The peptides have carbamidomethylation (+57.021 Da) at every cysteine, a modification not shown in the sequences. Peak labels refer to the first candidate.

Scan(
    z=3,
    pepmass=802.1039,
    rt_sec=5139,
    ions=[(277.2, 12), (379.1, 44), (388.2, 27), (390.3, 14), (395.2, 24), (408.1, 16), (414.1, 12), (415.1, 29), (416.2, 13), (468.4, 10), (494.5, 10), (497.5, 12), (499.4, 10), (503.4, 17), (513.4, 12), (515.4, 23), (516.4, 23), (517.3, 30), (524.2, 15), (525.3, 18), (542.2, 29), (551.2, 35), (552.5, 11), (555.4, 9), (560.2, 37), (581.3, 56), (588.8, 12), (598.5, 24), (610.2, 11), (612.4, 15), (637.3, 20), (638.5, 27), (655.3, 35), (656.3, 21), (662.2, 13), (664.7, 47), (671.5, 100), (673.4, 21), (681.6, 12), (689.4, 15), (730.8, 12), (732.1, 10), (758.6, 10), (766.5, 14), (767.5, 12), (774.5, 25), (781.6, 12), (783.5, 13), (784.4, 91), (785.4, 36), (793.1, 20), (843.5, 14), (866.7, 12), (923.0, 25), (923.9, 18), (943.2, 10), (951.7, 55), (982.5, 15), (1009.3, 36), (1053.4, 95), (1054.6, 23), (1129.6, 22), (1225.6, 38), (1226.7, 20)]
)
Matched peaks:
388.2,y4
503.4,y5
560.2,y6
673.4,y7
843.5,y9
671.5,y15++
517.3,b5
588.8,b11++
638.5,b12++
730.8,b15++
781.6,b16++
866.7,b18++
923.0,b19++
951.7,b20++
1009.3,b21++
542.2,y6-H2O
637.3,b6-NH3
1129.6,y13 or b24++
Proposed peptides: {"FQLAGHQPIALVGGATGLIGDPSGK": "90%"}
Molecular formula: C108H174N30O32; Calculated monoisotopic mass: 2403.2910 Da; Precursor neutral mass: 2403.290 Da

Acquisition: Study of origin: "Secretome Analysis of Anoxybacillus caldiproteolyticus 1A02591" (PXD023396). organism=Thermaerobacillus caldiproteolyticus. Experimental condition: strain: 1A02591; material: culture supernatant (secretome); medium: casein medium (0.3% casein, 0.2% yeast extract, artificial seawater, pH 7.5); time: 12 h growth at 55°C; extract: TCA/acetone precipitated proteins, trypsin digest; genome: JAEILW000000000. Peptides were generated by digestion with trypsin. Run on LTQ Orbitrap Elite, fragmented with CID. Fragments were measured at unit resolution, so match them within 0.5 m/z.